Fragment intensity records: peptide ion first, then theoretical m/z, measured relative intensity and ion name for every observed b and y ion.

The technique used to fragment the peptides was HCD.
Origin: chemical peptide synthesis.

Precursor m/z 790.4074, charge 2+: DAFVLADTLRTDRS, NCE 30
187.071 5 b(2)
262.151 42 y(2)
334.140 48 b(3)
377.178 1 y(3)
424.733 81 y(7)++
433.208 25 b(4)
478.226 6 y(4)
482.246 4 y(8)++
517.765 3 y(9)++
546.292 9 b(5)
574.307 8 y(10)++
623.841 7 y(11)++
697.375 7 y(12)++
732.356 2 b(7)
732.894 100 y(13)++
737.886 21 b(13)++
848.458 9 y(7)
963.485 3 y(8)
1034.522 4 y(9)
1102.589 3 b(10)
1147.607 5 y(10)
1203.637 3 b(11)
1246.675 2 y(11)
1318.664 22 b(12)

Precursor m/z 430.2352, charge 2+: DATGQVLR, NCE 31
175.119 31 y(1)
187.071 36 b(2)
258.169 2 y(4)++
286.679 1 y(5)++
288.119 6 b(3)
288.203 19 y(2)
337.203 4 y(6)++
345.140 1 b(4)
372.722 1 y(7)++
387.271 36 y(3)
473.199 1 b(5)
515.330 29 y(4)
572.352 100 y(5)
673.399 84 y(6)
744.436 1 y(7)

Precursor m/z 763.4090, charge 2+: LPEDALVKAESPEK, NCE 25
147.113 6 y(1)
211.144 7 b(2)
340.187 5 b(3)
373.208 13 y(3)
455.214 10 b(4)
460.240 18 y(4)
500.787 1 y(9)++
526.251 11 b(5)
536.306 5 y(10)++
589.283 4 y(5)
593.819 5 y(11)++
625.835 1 b(12)++
639.335 11 b(6)
658.341 9 y(12)++
660.320 16 y(6)
690.356 7 b(13)++
706.867 100 y(13)++
738.403 14 b(7)
788.415 24 y(7)
866.498 6 b(8)
887.483 17 y(8)
937.535 3 b(9)
1000.567 10 y(9)
1066.578 14 b(10)
1071.604 10 y(10)
1153.610 7 b(11)
1186.631 8 y(11)
1315.674 12 y(12)
1379.705 5 b(13)
1412.727 3 y(13)

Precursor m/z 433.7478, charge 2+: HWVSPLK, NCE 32
147.113 68 y(1)
255.627 12 b(4)++
260.197 15 y(2)
304.153 4 b(5)++
324.146 82 b(2)
357.250 66 y(3)
423.214 26 b(3)
444.282 39 y(4)
510.246 100 b(4)
543.350 30 y(5)
607.299 5 b(5)
720.383 14 b(6)
729.429 50 y(6)

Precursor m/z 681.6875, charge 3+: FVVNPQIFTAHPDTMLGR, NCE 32
175.119 40 y(1)
247.144 74 b(2)
289.160 7 y(5)++
346.213 10 b(3)
395.200 7 y(7)++
577.313 20 y(5)
623.306 18 y(11)++
679.848 20 y(12)++
743.877 7 y(13)++
789.392 66 y(7)
792.404 100 y(14)++
849.425 17 y(15)++
849.919 16 b(15)++
898.959 9 y(16)++
926.451 23 y(8)
997.488 18 y(9)
1046.567 7 b(9)
1098.536 20 y(10)
1245.604 28 y(11)
1358.688 14 y(12)

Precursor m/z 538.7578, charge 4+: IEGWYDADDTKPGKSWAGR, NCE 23
243.134 39 b(2)
245.132 1 y(4)++
288.648 1 y(5)++
300.155 4 b(3)
303.178 1 y(3)
329.523 1 y(9)+++
363.205 3 y(10)+++
401.547 1 y(11)+++
429.733 5 y(8)++
439.890 1 y(12)+++
463.569 4 y(13)+++
486.235 3 b(4)
489.257 1 y(4)
493.780 1 y(9)++
501.911 5 y(14)+++
544.304 3 y(10)++
556.266 28 y(15)+++
576.289 1 y(5)
601.817 3 y(11)++
618.292 7 y(16)+++
637.299 100 y(17)+++
649.298 1 b(5)
659.331 8 y(12)++
680.313 22 y(18)+++
694.849 8 y(13)++
752.363 13 y(14)++
764.325 1 b(6)
833.895 16 y(15)++
858.458 1 y(8)

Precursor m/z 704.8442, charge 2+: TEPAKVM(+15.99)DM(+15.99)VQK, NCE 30
147.113 7 y(1)
231.098 14 b(2)
275.171 3 y(2)
328.150 2 b(3)
505.754 6 y(8)++
521.275 9 y(4)
589.799 100 y(10)++
783.338 6 y(6)
882.406 10 y(7)
888.413 2 b(8)
1010.501 2 y(8)
1178.591 12 y(10)

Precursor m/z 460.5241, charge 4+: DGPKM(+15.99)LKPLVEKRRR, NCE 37
173.056 2 b(2)
175.119 35 y(1)
270.108 1 b(3)
308.212 15 y(4)++
331.220 1 y(2)
351.893 16 y(8)+++
372.733 2 y(5)++
398.203 5 b(4)
422.267 17 y(6)++
478.809 22 y(7)++
527.336 100 y(8)++
545.239 8 b(5)
591.383 2 y(9)++
647.925 4 y(10)++
658.323 7 b(6)

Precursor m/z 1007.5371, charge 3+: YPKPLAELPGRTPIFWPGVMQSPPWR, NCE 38
175.119 81 y(1)
195.113 7 b(3)++
261.123 38 b(2)
278.156 6 y(4)++
389.218 46 b(3)
458.251 8 y(3)
555.304 62 y(4)
642.336 28 y(5)
770.394 18 y(6)
901.435 27 y(7)
912.519 6 b(8)
1000.503 10 y(8)
1055.046 24 y(18)++
1057.525 22 y(9)
1111.588 21 y(19)++
1154.578 100 y(10)
1176.109 15 y(20)++
1211.628 20 y(21)++
1268.170 10 y(22)++
1316.697 73 y(23)++
1340.657 18 y(11)
1380.744 8 y(24)++
1487.725 13 y(12)
1697.862 16 y(14)

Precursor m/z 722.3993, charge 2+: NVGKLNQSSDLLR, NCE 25
175.119 11 y(1)
214.119 24 b(2)
271.140 6 b(3)
288.203 4 y(2)
399.235 10 b(4)
401.287 18 y(3)
512.319 20 b(5)
516.314 3 y(4)
522.259 1 b(10)++
587.333 14 y(10)++
603.346 6 y(5)
615.844 100 y(11)++
626.362 5 b(6)
665.378 26 y(12)++
690.378 17 y(6)
754.421 6 b(7)
818.437 14 y(7)
841.453 2 b(8)
928.485 1 b(9)
932.480 45 y(8)
1043.512 10 b(10)
1045.564 54 y(9)
1156.596 1 b(11)
1173.659 5 y(10)
1230.680 30 y(11)
1269.680 4 b(12)

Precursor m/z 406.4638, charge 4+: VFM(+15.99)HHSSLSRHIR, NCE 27
175.119 6 y(1)
247.144 5 b(2)
288.203 1 y(2)
334.652 1 b(5)++
334.701 1 y(5)++
364.872 9 y(9)+++
378.168 1 b(6)++
391.243 1 y(6)++
394.180 1 b(3)
400.198 2 b(10)+++
410.559 39 y(10)+++
425.262 2 y(3)
434.759 7 y(7)++
459.570 41 y(11)+++
478.275 31 y(8)++
508.593 100 y(12)+++
546.805 61 y(9)++
615.334 49 y(10)++
688.852 2 y(11)++

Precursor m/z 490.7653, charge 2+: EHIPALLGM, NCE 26
150.058 46 y(1)
207.080 100 y(2)
267.109 8 b(2)
320.164 18 y(3)
331.187 3 b(6)++
380.193 41 b(3)
387.729 8 b(7)++
416.240 5 b(8)++
433.248 1 y(4)
477.246 1 b(4)
548.283 16 b(5)
601.338 3 y(6)
661.367 94 b(6)
774.451 74 b(7)
831.472 32 b(8)

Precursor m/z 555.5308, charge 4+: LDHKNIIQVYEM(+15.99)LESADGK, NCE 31
147.113 25 y(1)
204.134 42 y(2)
229.118 5 b(2)
239.119 3 y(5)++
319.161 21 y(3)
361.203 5 b(6)++
366.177 4 b(3)
390.198 13 y(4)
417.745 15 b(7)++
477.230 100 y(5)
481.775 11 b(8)++
494.272 8 b(4)
500.922 12 b(12)+++
531.309 39 b(9)++
606.273 58 y(6)
612.840 18 b(10)++
677.362 50 b(11)++
719.357 30 y(7)
721.399 18 b(6)
750.879 22 b(12)++
834.483 5 b(7)
1061.610 10 b(9)